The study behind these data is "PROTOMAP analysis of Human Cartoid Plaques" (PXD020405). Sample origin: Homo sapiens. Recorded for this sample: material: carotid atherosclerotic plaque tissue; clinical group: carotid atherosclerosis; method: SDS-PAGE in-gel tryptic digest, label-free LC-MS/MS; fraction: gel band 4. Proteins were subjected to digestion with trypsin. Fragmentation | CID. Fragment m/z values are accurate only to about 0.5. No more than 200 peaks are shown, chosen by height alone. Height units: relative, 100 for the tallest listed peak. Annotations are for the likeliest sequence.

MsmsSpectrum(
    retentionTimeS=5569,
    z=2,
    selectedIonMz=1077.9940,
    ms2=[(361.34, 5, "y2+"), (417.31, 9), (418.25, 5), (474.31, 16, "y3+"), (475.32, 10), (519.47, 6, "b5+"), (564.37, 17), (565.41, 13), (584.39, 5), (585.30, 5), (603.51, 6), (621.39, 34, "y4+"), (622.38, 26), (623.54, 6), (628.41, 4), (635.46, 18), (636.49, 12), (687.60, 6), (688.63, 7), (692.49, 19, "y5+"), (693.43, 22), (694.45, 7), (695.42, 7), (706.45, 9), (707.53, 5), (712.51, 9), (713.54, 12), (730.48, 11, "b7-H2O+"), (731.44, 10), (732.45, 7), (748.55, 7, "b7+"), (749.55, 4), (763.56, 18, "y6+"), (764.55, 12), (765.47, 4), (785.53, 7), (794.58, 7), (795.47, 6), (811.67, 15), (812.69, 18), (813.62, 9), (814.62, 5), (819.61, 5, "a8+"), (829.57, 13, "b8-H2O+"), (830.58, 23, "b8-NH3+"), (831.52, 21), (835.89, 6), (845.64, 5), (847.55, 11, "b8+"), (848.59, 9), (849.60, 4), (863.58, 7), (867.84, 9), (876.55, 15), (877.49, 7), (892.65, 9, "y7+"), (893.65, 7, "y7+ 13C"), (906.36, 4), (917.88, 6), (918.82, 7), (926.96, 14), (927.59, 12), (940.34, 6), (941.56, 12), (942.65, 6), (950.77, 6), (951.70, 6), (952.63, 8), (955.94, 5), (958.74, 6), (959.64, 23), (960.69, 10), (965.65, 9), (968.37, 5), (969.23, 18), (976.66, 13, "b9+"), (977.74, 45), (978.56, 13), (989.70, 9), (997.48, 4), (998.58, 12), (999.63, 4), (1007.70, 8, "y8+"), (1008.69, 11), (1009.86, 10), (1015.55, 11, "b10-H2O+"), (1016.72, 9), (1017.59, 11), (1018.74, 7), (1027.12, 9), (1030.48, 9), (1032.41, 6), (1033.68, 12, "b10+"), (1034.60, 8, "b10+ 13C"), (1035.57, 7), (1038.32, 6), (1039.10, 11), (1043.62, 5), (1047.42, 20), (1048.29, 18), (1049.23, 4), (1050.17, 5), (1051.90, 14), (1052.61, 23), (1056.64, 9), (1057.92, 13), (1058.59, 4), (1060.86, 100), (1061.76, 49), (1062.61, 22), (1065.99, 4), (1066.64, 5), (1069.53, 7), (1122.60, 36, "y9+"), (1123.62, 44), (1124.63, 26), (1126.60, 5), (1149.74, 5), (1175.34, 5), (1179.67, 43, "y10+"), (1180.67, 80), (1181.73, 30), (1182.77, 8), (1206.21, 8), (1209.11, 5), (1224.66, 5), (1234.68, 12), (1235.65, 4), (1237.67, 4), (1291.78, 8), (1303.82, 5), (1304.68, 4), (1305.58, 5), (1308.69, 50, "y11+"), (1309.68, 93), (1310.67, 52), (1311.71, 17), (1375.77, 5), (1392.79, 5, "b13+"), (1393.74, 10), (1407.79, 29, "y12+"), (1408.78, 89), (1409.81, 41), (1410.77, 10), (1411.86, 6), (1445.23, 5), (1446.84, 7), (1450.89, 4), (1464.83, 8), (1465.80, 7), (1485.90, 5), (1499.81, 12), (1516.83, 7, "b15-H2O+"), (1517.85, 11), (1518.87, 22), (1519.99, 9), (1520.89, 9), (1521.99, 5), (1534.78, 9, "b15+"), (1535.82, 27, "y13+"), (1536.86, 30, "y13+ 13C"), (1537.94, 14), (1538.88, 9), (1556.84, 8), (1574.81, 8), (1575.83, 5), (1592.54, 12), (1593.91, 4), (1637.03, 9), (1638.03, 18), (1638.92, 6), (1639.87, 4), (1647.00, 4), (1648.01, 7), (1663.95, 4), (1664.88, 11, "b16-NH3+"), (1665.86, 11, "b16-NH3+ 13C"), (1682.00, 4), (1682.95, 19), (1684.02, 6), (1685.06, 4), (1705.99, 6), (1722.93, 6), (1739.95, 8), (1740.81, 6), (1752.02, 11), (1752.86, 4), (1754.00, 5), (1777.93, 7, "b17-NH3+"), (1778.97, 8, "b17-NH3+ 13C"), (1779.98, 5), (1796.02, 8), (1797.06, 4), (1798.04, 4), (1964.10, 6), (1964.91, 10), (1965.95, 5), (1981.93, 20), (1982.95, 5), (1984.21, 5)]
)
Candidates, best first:
  TTTTNTQVEGDDEAAFLE(+57.02)R - 0.35
  TTTTNTQVEGDDE(+57.02)AAFLER - 0.25
Localization is not certain.